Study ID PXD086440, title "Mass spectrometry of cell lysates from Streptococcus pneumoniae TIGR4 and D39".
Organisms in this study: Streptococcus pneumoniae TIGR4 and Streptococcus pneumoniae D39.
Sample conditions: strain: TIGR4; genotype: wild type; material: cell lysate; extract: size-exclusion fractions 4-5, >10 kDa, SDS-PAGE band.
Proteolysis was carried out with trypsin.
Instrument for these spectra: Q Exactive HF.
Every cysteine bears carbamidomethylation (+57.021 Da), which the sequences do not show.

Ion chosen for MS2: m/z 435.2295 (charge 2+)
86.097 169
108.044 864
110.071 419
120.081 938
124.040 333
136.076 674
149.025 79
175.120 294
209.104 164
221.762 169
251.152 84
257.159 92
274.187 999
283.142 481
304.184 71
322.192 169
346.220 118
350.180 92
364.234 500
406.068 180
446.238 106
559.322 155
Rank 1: FYLGDVR (prob. 0.98)
PTMs: none | Monoisotopic mass: 868.4443 Da | Precursor error: +0.2 ppm | Matched intensity: 55% | Organism: Streptococcus pneumoniae | Order taken from the database: F1-Y2, G4-D5
Identified fragments: 86.097 = imm. L/I; 120.081 = imm. F; 136.076 = imm. Y; 175.120 = y1; 257.159 = y2-17; 274.187 = y2; 283.142 = a2; 446.238 = y4; 559.322 = y5